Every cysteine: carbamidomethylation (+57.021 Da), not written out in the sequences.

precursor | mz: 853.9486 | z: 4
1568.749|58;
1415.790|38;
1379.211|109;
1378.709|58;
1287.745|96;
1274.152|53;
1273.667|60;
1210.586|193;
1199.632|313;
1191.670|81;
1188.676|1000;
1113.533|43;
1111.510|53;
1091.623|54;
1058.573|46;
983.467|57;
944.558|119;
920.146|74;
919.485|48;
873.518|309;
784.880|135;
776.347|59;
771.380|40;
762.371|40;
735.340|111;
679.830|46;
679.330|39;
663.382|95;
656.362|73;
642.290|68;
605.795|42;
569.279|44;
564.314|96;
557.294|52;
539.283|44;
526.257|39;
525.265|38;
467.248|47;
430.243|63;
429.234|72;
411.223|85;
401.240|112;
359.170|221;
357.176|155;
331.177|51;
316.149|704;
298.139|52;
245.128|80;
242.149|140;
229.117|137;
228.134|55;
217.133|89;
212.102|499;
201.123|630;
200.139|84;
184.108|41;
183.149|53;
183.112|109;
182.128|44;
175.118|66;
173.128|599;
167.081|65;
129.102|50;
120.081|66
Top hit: SLDIQVPNFPADETKGFHQVPFAPIVFIER as its M+1 isotope (confidence 0.90)
Chemical formula: C160H239N39O44 | Monoisotopic mass: 3410.7663 Da | Matched intensity: 79% | Protein: Glutamine--tRNA ligase (QARS1, P47897) | Residues: 587-616 | Taxon: Homo sapiens
Labelled peaks:
1568.749|58 [unknown];
1415.790|38 [y12];
1379.211|109 [y24^2 iso1];
1378.709|58 [y24^2];
1287.745|96 [y11];
1274.152|53 [unknown];
1273.667|60 [unknown];
1210.586|193 [unknown];
1199.632|313 [y21^2];
1191.670|81 [unknown];
1188.676|1000 [y10];
1113.533|43 [unknown];
1111.510|53 [unknown];
1091.623|54 [y9];
1058.573|46 [unknown];
983.467|57 [unknown];
944.558|119 [y8];
920.146|74 [unknown];
919.485|48 [y24^3];
873.518|309 [y7];
784.880|135 [unknown];
776.347|59 [unknown];
771.380|40 [unknown];
762.371|40 [unknown];
735.340|111 [unknown];
679.830|46 [unknown];
679.330|39 [unknown];
663.382|95 [y5];
656.362|73 [b6];
642.290|68 [PNFPAD internal];
605.795|42 [unknown];
569.279|44 [unknown];
564.314|96 [y4];
557.294|52 [b5];
539.283|44 [b5-H2O];
526.257|39 [unknown];
525.265|38 [unknown];
467.248|47 [unknown];
430.243|63 [unknown];
429.234|72 [b4];
411.223|85 [b4-H2O];
401.240|112 [a4];
359.170|221 [PNF internal];
357.176|155 [DIQ internal];
331.177|51 [unknown];
316.149|704 [b3];
298.139|52 [b3-H2O];
245.128|80 [FP internal];
242.149|140 [IQ internal];
229.117|137 [LD internal];
228.134|55 [QV internal];
217.133|89 [FP-CO internal];
212.102|499 [PN internal];
201.123|630 [b2];
200.139|84 [QV-CO internal];
184.108|41 [PN-CO internal];
183.149|53 [unknown];
183.112|109 [b2-H2O];
182.128|44 [unknown];
175.118|66 [y1];
173.128|599 [a2];
167.081|65 [unknown];
129.102|50 [unknown];
120.081|66 [imm(F)]

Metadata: The sample was sourced from Homo sapiens. Protein digestion was performed with trypsin. MS2 fragmentation method: HCD.